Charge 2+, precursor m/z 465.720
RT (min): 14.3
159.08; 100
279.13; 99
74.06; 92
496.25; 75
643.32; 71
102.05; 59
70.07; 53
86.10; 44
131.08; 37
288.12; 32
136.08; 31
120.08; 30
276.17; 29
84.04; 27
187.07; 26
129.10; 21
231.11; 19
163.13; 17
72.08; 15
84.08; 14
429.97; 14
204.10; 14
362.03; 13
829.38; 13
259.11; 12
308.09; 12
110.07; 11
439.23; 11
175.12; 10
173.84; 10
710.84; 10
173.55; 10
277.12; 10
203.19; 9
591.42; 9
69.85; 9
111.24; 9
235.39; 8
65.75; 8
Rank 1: TGEFGYTR [0.99]
Elemental formula: C41H59N11O14; Calculated monoisotopic mass: 929.4243 Da; Precursor neutral mass: 929.425 Da
Fragment ions:
74.06: a1
84.04: immonium E-H2O
102.05: immonium E
120.08: immonium F
131.08: a2
136.08: immonium Y
159.08: b2
175.12: y1
187.07: internal-GE
259.11: internal-EF-H2O
276.17: y2
277.12: internal-EF
288.12: b3
439.23: y3
496.25: y4
643.32: y5
829.38: y7

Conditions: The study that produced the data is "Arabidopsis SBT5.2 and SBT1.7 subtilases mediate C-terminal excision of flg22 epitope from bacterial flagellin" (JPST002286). Experimental condition: organism: Arabidopsis thaliana; strain: Columbia; material: native 2D gel piece of submerged culture medium; genotype: wild type; medium: B5 liquid medium with 1% sucrose; extract: in-gel Lys-C/trypsin digest. Enzyme used for proteolysis: trypsin. Instrument: Q Exactive (fragmentation by HCD).